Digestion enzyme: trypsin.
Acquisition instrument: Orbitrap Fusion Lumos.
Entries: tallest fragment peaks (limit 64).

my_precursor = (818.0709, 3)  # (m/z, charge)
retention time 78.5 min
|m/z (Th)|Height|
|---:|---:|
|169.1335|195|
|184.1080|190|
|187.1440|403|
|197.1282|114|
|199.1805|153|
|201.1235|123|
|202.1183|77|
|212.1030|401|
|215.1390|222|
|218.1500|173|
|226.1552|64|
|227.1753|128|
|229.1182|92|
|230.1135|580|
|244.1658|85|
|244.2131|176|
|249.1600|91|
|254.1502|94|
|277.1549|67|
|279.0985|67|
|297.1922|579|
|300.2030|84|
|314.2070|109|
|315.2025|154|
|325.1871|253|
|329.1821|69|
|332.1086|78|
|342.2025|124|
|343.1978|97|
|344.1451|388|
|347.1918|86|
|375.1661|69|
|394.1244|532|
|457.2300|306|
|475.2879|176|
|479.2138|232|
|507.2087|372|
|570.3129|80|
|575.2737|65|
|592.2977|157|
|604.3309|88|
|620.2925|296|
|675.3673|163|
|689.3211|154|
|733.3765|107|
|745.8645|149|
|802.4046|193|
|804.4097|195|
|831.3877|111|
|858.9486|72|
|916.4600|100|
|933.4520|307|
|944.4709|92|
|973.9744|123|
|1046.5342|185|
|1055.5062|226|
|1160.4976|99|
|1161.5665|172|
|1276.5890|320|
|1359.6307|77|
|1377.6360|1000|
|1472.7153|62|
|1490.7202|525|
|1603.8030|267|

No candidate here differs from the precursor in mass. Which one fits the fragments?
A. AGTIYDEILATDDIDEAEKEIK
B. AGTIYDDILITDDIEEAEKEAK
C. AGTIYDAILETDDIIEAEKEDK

B, that is, AGTIYDDILITDDIEEAEKEAK.

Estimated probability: 99%
Matched peaks: 218.1500 y2 +AK; 347.1918 y3 +E; 475.2879 y4 +K; 604.3309 y5 +E; 675.3673 y6 +A; 804.4097 y7 +E; 933.4520 y8 +E; 1046.5342 y9 +I; 1161.5665 y10 +D; 1276.5890 y11 +D; 1377.6360 y12 +T; 689.3211 y12^2+; 1490.7202 y13 +I; 745.8645 y13^2+; 1603.8030 y14 +L; 802.4046 y14^2+; 858.9486 y15^2+ +I; 916.4600 y16^2+ +D; 973.9744 y17^2+ +D; 1055.5062 y18^2+ +Y; 230.1135 b3 +AGT; 343.1978 b4 +I; 201.1235 y2-17; 329.1821 y3-18; 1359.6307 y12-18; 1472.7153 y13-18; 212.1030 b3-18; 325.1871 b4-18; 831.3877 b8-18; 944.4709 b9-18; 202.1183 a3; 315.2025 a4; 187.1440 internal-TI-28; 197.1282 internal-TI-18; 199.1805 internal-IL-28; 215.1390 internal-TI; 227.1753 internal-IL; 229.1182 internal-DI; 249.1600 internal-IY-28; 277.1549 internal-IY; 279.0985 internal-YD; 332.1086 internal-TDD; 342.2025 internal-DIL; 344.1451 internal-DDI; 394.1244 internal-YDD; 457.2300 internal-DDIL; 507.2087 internal-IYDD